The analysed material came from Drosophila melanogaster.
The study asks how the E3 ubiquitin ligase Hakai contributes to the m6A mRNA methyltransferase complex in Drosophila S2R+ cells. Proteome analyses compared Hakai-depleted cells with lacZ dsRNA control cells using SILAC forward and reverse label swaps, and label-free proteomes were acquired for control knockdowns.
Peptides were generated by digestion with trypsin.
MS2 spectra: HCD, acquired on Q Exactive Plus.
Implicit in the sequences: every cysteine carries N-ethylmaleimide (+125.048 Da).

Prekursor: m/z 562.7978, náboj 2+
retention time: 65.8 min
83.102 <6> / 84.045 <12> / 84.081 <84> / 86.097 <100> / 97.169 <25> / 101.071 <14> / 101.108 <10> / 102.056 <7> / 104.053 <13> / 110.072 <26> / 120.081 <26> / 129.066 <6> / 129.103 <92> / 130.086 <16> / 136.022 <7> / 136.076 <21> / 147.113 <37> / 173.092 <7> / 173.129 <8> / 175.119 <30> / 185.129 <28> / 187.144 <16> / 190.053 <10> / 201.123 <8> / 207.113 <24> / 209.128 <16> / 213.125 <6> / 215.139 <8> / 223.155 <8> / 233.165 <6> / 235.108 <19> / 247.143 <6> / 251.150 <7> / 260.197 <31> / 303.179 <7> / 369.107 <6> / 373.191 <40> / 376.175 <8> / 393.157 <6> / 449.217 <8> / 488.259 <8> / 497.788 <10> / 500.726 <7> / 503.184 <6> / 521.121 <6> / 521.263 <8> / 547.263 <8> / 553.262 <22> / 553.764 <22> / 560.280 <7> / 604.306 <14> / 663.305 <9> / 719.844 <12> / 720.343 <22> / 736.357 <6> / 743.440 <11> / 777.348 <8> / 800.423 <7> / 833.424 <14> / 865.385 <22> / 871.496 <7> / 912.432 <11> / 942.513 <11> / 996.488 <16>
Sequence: KYLTEDDLK
Estimated probability: 0.99
Close rivals: nothing close
Modified residues: none
Formula: C50H81N11O18
Calculated mass: 1123.5761 Da
Precursor mass error: +4.4 ppm
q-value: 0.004
Source protein: DNA topoisomerase 2 (Top2, P15348)
Organism: Drosophila melanogaster
Precursor neutral mass: 1123.581 Da
Order not shown by the fragments: T4-D7
Interpreted peaks: 86.10 is immonium L/I, 129.10 is y1-H2O, 84.08 is immonium K-NH3, 147.11 is y1, 260.20 is y2, 720.34 is y6, 136.08 is immonium Y, 996.49 is y8, 130.09 is y1-NH3, 833.42 is y7, 84.05 is immonium E-H2O, 101.11 is a1, 102.06 is immonium E